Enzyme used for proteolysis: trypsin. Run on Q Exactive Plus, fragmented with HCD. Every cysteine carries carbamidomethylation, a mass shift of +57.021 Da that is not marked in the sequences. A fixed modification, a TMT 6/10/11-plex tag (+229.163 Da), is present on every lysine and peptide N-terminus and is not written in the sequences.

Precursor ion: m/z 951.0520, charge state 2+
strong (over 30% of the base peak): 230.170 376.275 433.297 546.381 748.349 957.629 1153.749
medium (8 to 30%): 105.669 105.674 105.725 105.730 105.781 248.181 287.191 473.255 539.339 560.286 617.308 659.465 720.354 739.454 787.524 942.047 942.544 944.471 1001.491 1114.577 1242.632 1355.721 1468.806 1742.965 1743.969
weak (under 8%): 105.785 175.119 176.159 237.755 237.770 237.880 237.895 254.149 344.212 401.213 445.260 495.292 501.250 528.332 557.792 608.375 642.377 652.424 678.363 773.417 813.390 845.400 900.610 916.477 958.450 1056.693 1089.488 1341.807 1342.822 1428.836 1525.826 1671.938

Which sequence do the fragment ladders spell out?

The precursor is at m/z 951.0520, its charge is 2+, and its neutral mass is 1900.089 Da.

y ions in order from the C-terminus, measured from water plus a proton (19.018):
y1 376.275: +357.257 = K(+229.16)
y2 433.297: +57.022 = G
y3 546.381: +113.084 = L/I
y4 659.465: +113.084 = L/I
y5 787.524: +128.059 = Q
y6 900.610: +113.086 = L/I
y7 957.629: +57.019 = G
y8 1056.693: +99.064 = V
y9 1153.749: +97.056 = P
y11 1341.807: +188.058 = a gap that may be G + M (this step gives no order)
y12 1428.836: +87.029 = S
Delta (MH+ - last y): 472.26 = a gap that may be D + Q, or E + N, or G + W, after taking off the terminal +229.16 (this step gives no order)

Here is the b series, read from the N-terminus and starting from a proton (1.007):
b1 287.191: +286.184 = G with the terminal +229.16
b2 344.212: +57.021 = G
b3 473.255: +129.043 = E
b4 560.286: +87.031 = S
b5 617.308: +57.022 = G
b6 748.349: +131.041 = M
b7 845.400: +97.051 = P
b8 944.471: +99.071 = V
b9 1001.491: +57.020 = G
b10 1114.577: +113.086 = L/I
b11 1242.632: +128.055 = Q
b12 1355.721: +113.089 = L/I
b13 1468.806: +113.085 = L/I
b14 1525.826: +57.020 = G
Step from the final b ion to the whole peptide (MH+ - H2O): 357.26 = K(+229.16)

The match is the peptide GGESGMPVGLQLIGK. Its calculated mass is 1900.086 Da. Note that the steps do not separate L from I.

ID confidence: very high, 99%
Peak labels:
y1	376.275
y2	433.297
y3	546.381
y4	659.465
y5	787.524
y6	900.610
y7	957.629
y8	1056.693
y9	1153.749
y11	1341.807
y12	1428.836
b1	287.191
b2	344.212
b3	473.255
b4	560.286
b5	617.308
b6	748.349
b7	845.400
b8	944.471
b9	1001.491
b10	1114.577
b11	1242.632
b12	1355.721
b13	1468.806
b14	1525.826
a3	445.260
a6	720.354
a8	916.477
p-H2O^2	942.047
p-NH3^2	942.544
PVG internal	254.149
PVGLQ internal	495.292
PVGLQL internal	608.375
intact tag	230.170
Probable co-eluting peptide: SEYYWMPWEPER (2+), giving y1 175.119, y3 401.213, y6 813.390, b5 958.450, b6 1089.488